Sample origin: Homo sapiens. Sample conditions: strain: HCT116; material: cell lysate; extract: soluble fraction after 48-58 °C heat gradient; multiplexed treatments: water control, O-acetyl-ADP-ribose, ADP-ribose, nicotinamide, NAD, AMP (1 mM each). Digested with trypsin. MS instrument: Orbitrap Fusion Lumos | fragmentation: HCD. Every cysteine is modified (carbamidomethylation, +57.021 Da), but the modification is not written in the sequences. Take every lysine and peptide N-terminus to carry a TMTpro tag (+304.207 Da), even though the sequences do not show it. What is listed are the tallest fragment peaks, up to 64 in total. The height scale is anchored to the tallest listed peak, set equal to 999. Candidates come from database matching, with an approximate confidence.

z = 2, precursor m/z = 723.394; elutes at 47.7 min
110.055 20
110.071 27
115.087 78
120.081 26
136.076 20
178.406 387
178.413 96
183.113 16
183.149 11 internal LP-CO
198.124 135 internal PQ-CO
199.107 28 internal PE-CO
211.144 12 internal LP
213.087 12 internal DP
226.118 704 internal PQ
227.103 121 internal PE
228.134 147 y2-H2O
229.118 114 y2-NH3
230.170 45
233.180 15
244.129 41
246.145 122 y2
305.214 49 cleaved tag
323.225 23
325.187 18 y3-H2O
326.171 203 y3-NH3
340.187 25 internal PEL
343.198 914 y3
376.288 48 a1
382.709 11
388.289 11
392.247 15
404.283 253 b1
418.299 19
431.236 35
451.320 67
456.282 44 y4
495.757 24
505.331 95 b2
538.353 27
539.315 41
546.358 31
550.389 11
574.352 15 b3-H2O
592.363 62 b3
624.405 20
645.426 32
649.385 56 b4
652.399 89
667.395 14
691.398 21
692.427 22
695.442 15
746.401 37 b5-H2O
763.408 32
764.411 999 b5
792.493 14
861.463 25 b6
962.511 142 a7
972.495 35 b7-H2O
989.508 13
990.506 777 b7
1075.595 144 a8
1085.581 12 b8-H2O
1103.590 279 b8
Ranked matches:
1. VTSGDPELPQV: firm, 99%
Mods: only the fixed ones; Explained intensity: 81%; Cleavages seen: 9 of 10; Protein: Proepiregulin (EREG, O14944); Protein positions: 159-169; Organism: Homo sapiens; Neutral mass: 1444.773 Da; Residues the ladder does not order: Q10-V11